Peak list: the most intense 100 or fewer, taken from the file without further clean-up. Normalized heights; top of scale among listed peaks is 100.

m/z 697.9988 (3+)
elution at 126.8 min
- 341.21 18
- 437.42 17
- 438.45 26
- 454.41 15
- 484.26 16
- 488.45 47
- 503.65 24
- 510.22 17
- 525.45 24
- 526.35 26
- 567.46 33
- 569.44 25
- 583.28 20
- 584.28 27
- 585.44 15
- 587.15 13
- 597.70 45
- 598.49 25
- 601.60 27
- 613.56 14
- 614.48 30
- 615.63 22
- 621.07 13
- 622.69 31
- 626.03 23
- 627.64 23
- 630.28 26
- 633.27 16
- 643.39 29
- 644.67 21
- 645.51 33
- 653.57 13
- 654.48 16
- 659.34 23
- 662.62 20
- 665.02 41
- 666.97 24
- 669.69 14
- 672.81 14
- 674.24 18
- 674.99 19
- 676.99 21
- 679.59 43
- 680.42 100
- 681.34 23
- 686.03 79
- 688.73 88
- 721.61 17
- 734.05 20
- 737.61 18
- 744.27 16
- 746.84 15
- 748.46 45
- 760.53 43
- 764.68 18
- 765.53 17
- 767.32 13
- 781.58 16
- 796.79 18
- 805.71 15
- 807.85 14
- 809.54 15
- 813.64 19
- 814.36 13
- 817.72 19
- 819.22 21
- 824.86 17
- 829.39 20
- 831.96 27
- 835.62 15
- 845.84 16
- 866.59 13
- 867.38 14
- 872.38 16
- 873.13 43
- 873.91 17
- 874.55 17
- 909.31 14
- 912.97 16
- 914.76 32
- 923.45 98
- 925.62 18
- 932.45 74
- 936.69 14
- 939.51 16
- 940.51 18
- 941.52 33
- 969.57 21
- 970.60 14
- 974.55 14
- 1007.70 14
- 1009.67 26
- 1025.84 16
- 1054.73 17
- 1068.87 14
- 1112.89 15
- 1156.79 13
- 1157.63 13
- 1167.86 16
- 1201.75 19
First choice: DITDDIAQGLNTSYETAEK(+8) (confident, 99%)
Mods: a heavy SILAC label on K19
Chemical formula: C81[13C]6H138N20[15N]2O37
Mass error: +0.5 ppm
Intensity explained: 8%
Backbone bonds with an ion: 5 of 18
Protein: Cell division protein FtsA (ftsA, P63764)
Residues the ladder does not order: D1-I2, T3-A7, G9-S13, Y14-E18
Identified fragments:
y17²⁺ 932.45
y6 748.46
b18²⁺ 969.57
y12²⁺ 674.99
b8 872.38
b7 744.27
b13²⁺ 672.81

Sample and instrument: The sample was obtained from Staphylococcus aureus subsp. aureus str. Newman. Proteins were cut into peptides with trypsin. Frag. method: CID. Low-resolution MS/MS; allow 0.5 m/z on fragment masses.